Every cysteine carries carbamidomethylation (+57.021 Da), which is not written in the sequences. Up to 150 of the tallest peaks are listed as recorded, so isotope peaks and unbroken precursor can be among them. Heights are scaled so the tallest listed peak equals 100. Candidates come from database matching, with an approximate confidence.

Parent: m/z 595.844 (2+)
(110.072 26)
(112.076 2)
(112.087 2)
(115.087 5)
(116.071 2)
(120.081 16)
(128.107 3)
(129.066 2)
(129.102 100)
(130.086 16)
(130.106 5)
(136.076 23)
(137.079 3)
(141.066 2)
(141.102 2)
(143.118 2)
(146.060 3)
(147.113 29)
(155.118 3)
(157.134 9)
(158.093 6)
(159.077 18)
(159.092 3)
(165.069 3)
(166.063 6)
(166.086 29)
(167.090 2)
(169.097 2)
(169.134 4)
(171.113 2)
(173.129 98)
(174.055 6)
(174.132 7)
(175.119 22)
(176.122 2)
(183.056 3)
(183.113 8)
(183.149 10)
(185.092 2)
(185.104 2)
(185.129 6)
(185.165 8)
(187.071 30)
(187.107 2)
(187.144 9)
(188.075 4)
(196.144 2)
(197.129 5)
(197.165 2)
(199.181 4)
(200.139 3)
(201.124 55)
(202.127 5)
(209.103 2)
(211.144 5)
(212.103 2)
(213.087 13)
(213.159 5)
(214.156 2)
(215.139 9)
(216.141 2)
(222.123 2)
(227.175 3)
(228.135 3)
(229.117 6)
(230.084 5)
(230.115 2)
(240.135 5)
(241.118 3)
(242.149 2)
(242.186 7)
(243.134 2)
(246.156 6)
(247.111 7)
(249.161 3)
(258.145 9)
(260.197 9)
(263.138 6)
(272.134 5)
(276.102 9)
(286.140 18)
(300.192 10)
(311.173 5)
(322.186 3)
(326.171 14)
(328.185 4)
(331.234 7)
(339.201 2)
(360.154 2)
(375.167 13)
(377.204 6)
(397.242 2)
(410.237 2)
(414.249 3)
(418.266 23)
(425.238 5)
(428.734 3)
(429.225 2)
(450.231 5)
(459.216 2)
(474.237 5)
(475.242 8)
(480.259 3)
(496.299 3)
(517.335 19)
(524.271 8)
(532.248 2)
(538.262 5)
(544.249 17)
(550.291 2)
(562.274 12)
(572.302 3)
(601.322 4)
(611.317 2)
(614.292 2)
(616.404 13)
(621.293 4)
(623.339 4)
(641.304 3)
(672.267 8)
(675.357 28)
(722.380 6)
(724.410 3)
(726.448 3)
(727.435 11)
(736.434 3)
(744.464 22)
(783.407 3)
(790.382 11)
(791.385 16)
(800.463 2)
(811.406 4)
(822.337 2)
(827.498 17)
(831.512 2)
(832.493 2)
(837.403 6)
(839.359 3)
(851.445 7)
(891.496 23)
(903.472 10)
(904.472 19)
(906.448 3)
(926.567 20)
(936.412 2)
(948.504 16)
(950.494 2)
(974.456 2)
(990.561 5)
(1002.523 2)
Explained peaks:
* 129.102 = y1-H2O+
* 130.086 = y1-NH3+
* 130.106 = y1-H2O+ M+1
* 147.113 = y1+
* 173.129 = a2+
* 174.132 = a2+ M+1
* 183.113 = b2-H2O+
* 201.124 = b2+
* 202.127 = b2+ M+1
* 240.135 = int VSA-H2O
* 242.186 = y2-H2O+
* 258.145 = int VSA
* 260.197 = y2+
* 300.192 = b3+
* 331.234 = y3+
* 375.167 = int VM[Oxidation]Q
* 418.266 = y4+
* 474.237 = int VM[Oxidation]QV
* 517.335 = y5+
* 616.404 = y6+
* 726.448 = y7-H2O+
* 727.435 = y7-NH3+
* 744.464 = y7+
* 827.498 = y8-CH4SO+
* 891.496 = y8+
* 926.567 = y9-CH4SO+
* 990.561 = y9+
Assignment: SIVM[Oxidation]QVVSALK, very strong, 99%
Calculated monoisotopic mass: 1189.6740 Da | Explained intensity: 43% | Cleavages seen: 9 of 10 | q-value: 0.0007 | Neutral mass: 1189.673 Da | Order not shown by the fragments: S1-I2

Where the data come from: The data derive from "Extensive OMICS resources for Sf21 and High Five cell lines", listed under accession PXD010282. Species in the dataset: Spodoptera frugiperda and Trichoplusia ni. Experimental condition: strain: Sf21; material: cells; extract: tryptic peptides, high pH reversed-phase prefractionated; method: MaxQuant Andromeda peak list, HCD FTMS. Protease for the digest: trypsin. Multiply charged fragments may be listed at their singly charged m/z, since the data were charge-deconvoluted.